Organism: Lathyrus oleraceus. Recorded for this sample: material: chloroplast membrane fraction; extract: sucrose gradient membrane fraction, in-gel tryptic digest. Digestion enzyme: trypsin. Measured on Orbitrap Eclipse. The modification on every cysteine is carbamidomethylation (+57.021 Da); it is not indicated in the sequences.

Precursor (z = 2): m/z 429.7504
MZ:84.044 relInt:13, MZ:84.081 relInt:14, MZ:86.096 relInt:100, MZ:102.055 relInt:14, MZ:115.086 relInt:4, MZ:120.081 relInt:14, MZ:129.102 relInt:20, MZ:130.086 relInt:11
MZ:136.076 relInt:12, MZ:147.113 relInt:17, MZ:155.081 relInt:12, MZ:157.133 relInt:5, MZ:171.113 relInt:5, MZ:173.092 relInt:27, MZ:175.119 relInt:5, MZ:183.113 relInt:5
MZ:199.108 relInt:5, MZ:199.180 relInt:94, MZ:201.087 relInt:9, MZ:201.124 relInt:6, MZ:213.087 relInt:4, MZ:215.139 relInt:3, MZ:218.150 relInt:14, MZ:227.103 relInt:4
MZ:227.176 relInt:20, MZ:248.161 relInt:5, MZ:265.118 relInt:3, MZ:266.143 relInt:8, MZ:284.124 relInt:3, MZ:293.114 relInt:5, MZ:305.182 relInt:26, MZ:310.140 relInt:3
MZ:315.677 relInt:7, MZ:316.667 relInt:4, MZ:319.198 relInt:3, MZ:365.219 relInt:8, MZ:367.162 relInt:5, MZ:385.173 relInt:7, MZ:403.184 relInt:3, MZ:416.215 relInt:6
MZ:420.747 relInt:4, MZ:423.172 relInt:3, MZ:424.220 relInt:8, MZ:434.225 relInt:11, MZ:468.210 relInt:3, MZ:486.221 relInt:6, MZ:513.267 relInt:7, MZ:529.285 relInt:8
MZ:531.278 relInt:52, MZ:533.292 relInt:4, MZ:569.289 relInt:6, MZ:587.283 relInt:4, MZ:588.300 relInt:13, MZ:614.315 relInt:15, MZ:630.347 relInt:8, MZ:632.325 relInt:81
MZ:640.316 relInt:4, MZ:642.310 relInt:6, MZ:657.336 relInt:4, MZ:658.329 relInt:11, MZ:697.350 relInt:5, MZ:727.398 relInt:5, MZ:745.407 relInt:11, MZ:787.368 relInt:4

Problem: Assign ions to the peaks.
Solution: 84.044 = imm(E-H2O), 84.081 = imm(K-NH3), 86.096 = imm(L/I), 102.055 = imm(E), 129.102 = y1-H2O+, 130.086 = y1-NH3+, 147.113 = y1+, 171.113 = int. TP-CO, 199.108 = int. TP, 199.180 = a2+, 215.139 = int. IT, 227.103 = int. PE, 227.176 = b2+, 248.161 = y2+, 266.143 = y5++, 284.124 = int. PEG, 305.182 = y3+, 316.667 = y6++, 385.173 = int. TPEG, 416.215 = y4-H2O+, 420.747 = prec-H2O++, 434.225 = y4+, 513.267 = y5-H2O+, 531.278 = y5+, 614.315 = y6-H2O+, 632.325 = y6+, 727.398 = y7-H2O+, 745.407 = y7+

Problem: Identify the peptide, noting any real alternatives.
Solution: LITPEGTK, 0.99

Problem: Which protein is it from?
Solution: Ferredoxin-2 (Q7M258, Pisum sativum), residues 7 to 14.

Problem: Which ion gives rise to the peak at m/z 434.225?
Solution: The signal at m/z 434.225 corresponds to y4+, namely the last 4 residues (EGTK), charge 1+.

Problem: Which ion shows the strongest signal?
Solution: m/z 86.096 is due to imm(L/I), that is, the immonium ion of leucine or isoleucine.

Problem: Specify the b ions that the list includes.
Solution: b2.